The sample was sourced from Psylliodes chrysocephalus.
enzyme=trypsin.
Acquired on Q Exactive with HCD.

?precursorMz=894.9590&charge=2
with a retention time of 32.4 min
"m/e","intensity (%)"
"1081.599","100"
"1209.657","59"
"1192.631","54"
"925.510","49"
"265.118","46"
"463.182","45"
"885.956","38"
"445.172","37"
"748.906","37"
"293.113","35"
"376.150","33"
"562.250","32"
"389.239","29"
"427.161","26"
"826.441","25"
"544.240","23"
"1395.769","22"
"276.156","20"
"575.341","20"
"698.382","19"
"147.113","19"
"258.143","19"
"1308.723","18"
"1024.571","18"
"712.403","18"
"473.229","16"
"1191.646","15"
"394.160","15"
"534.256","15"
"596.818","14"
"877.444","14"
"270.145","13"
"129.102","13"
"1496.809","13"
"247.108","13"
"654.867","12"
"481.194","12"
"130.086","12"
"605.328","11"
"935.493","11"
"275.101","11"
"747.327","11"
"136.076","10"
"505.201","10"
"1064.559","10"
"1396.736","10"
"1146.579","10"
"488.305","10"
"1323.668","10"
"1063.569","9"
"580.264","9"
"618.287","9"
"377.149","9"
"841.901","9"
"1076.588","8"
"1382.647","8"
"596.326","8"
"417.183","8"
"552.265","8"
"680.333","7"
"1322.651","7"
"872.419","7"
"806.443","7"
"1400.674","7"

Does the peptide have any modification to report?
No.

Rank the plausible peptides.
EYTSVQGVVNHSVLEK
Chance of being right: 0.99
Could also be: none in contention

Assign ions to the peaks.
| m/z | ion |
|---|---|
| 129.10 | y1-18 |
| 130.09 | y1-17 |
| 136.08 | Imm-Y |
| 147.11 | y1 |
| 258.14 | y2-18 |
| 265.12 | a2 |
| 275.10 | b2-18 |
| 276.16 | y2 |
| 293.11 | b2 |
| 376.15 | b3-18 |
| 389.24 | y3 |
| 394.16 | b3 |
| 463.18 | b4-18 |
| 481.19 | b4 |
| 488.31 | y4 |
| 552.27 | a5 |
| 562.25 | b5-18 |
| 575.34 | y5 |
| 580.26 | b5 |
| 596.33 | y11-18^2 |
| 596.82 | y11-17^2 |
| 605.33 | y11^2 |
| 654.87 | y12^2 |
| 698.38 | y13^2 |
| 712.40 | y6 |
| 747.33 | b7-18 |
| 748.91 | y14^2 |
| 826.44 | y7 |
| 885.96 | precursor-18^2 |
| 925.51 | y8 |
| 1024.57 | y9 |
| 1064.56 | y10-17 |
| 1081.60 | y10 |
| 1191.65 | y11-18 |
| 1192.63 | y11-17 |
| 1209.66 | y11 |
| 1308.72 | y12 |
| 1395.77 | y13 |
| 1400.67 | b13 |
| 1496.81 | y14 |